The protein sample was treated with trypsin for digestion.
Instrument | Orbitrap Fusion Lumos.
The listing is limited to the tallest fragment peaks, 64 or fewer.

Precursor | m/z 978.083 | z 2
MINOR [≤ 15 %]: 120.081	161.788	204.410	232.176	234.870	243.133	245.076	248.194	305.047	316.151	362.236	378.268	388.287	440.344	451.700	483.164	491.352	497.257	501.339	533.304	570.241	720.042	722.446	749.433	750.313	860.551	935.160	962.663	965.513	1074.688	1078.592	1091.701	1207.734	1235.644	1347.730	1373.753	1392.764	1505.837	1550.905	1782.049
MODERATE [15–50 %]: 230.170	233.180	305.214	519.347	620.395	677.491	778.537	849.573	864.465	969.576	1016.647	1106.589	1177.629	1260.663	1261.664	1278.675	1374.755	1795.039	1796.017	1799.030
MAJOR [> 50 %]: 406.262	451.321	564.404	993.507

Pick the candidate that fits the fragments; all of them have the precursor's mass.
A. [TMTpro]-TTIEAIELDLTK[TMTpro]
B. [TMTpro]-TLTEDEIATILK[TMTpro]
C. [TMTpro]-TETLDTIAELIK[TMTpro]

[TMTpro]-TLTEDEIATILK[TMTpro], candidate B. b and y ions with a match: 4 for A, 16 for B and 10 for C.

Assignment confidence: 0.99
Identified fragments:
ion	m/z
internal EI	243.133
internal ED	245.076
tag ion	305.214
a1	378.268
b1	406.262
y1	451.321
a2	491.352
b2-H2O	501.339
b2	519.347
y2	564.404
b3	620.395
y3	677.491
b4	749.433
y4	778.537
y5	849.573
b5	864.465
y6	962.663
a6	965.513
prec-NH3 2+	969.576
b6	993.507
a7	1078.592
y7	1091.701
b7	1106.589
b8	1177.629
b9-H2O	1260.663
b9	1278.675
b10-H2O	1373.753